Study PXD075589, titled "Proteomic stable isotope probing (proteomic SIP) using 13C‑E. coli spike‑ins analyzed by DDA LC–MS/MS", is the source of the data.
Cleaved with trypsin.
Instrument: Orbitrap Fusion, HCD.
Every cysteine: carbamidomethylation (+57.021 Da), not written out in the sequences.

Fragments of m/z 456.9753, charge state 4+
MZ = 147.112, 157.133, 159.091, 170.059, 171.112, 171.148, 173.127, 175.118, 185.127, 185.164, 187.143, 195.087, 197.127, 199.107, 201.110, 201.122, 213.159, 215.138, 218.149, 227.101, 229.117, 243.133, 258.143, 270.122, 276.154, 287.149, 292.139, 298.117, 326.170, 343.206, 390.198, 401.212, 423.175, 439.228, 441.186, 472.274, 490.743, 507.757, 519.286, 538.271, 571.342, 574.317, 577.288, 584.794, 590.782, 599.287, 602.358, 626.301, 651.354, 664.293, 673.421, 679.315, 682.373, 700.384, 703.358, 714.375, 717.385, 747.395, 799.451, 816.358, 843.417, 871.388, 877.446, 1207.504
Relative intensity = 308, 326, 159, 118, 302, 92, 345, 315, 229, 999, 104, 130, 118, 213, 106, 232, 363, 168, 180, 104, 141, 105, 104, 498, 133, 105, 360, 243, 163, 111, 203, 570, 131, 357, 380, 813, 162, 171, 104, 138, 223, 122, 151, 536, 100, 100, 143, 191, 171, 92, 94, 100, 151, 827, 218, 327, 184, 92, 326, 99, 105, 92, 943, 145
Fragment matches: [(159.091, "immonium W"), (175.118, "y(1)"), (201.110, "y(3)^2"), (287.149, "a(2)"), (292.139, "internal-PGH"), (298.117, "b(2)-17"), (390.198, "y(10)^3"), (401.212, "y(3)"), (439.228, "y(7)^2"), (441.186, "b(4)-18"), (507.757, "y(8)^2"), (538.271, "y(4)"), (584.794, "y(10)^2"), (651.354, "y(5)"), (877.446, "y(7)")]
Peptide call: QWGSPTPGHPELHPER, probability 0.90
Monoisotopic mass: 1823.8703 Da; Precursor mass error: +1.0 ppm; Intensity explained: 31%; Backbone bonds with an ion: 7 of 15; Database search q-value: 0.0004; Precursor neutral mass: 1823.872 Da